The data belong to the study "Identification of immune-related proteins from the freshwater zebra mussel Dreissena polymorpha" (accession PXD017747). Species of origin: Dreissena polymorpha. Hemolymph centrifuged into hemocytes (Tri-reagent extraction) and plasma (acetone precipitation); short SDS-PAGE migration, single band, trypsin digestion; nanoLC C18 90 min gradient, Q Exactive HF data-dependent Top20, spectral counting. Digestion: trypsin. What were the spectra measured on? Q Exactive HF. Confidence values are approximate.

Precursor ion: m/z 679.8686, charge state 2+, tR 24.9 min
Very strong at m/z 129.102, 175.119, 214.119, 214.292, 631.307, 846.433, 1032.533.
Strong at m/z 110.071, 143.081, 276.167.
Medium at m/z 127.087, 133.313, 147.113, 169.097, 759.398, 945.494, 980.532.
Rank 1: AAALSVSKPEETR
Estimated confidence: firm, 99%
Calculated monoisotopic mass: 1357.7201 Da | Bond coverage: 9 of 12 | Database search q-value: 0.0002 | Neutral mass: 1357.723 Da | Order not shown by the fragments: P9-E11
Peak identities:
y1+	175.119
y2+	276.167
y5+	631.307
y6+	759.398
y7+	846.433
y8+	945.494
y9+	1032.533
b2+	143.081
b3+	214.119